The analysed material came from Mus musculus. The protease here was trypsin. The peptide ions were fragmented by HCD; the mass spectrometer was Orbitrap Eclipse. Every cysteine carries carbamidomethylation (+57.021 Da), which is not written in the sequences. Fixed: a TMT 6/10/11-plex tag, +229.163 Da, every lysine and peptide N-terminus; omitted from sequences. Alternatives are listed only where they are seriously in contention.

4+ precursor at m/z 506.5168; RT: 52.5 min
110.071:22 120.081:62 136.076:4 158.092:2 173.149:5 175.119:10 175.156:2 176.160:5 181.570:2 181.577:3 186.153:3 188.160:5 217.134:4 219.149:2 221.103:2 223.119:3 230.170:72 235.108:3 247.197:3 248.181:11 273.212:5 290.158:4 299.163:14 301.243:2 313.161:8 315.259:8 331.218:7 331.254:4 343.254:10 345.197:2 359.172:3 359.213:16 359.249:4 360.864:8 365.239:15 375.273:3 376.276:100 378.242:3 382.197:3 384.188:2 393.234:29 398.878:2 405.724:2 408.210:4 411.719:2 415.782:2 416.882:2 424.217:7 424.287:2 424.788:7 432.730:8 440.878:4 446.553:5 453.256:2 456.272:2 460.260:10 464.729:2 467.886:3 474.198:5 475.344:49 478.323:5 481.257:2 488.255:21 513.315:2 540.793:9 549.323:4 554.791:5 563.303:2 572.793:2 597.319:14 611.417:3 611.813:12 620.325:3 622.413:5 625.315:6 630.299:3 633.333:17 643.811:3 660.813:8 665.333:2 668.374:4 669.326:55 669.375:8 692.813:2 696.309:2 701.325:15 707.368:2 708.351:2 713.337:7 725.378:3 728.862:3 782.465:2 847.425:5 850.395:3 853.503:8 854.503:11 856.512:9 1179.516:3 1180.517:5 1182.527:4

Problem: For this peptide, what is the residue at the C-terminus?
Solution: Lysine, written K.

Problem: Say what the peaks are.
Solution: 376.276 (y1+ +K), 475.344 (y2+ +V), 622.413 (y3+ +F), 359.213 (b1+ +E), 488.255 (b2+ +E), 625.315 (b3+ +H), 313.161 (b3++), 464.729 (b5++ +M(ox)R), 643.811 (b8++ +PFN), 701.325 (b9++ +D), 467.886 (b9+++), 359.249 (y1-NH3+), 708.351 (b4-CH4SO+), 692.813 (b9-NH3++), 331.218 (a1+), 460.260 (a2+), 597.319 (a3+), 359.172 (int. PFN), 474.198 (int. PFND), 110.071 (imm(H)), 120.081 (imm(F)), 230.170 (intact tag)

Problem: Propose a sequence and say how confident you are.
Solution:
1) EEHM(ox)RPFNDFVK, probability 99%

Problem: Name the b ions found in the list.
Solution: b1, b2, b3, b5, b8 and b9.